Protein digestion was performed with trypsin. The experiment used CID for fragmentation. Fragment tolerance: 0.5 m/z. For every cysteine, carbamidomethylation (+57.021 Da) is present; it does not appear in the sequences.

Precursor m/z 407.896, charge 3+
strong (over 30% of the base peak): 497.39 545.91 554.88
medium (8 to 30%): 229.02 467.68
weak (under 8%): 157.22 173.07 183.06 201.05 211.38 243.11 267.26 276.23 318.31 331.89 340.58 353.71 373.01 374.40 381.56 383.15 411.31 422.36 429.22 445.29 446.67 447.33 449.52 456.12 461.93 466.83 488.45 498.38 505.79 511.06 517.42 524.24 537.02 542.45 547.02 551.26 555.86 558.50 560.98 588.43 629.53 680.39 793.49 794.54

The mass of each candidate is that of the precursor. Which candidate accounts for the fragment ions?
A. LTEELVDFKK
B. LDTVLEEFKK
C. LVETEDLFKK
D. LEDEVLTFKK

Which one? B, LDTVLEEFKK. In terms of matched b and y ions, the counts are 5 for A, 13 for B, 3 for C and 5 for D.

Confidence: 99%
Identified fragments: y8²⁺ 497.39, y9²⁺ 554.88, y9-H2O²⁺ 545.91, b2 229.02, a2 201.05, y7²⁺ 446.67, y8-H2O²⁺ 488.45, y6 793.49, y4 551.26, y5 680.39, y3 422.36, y6 iso1 794.54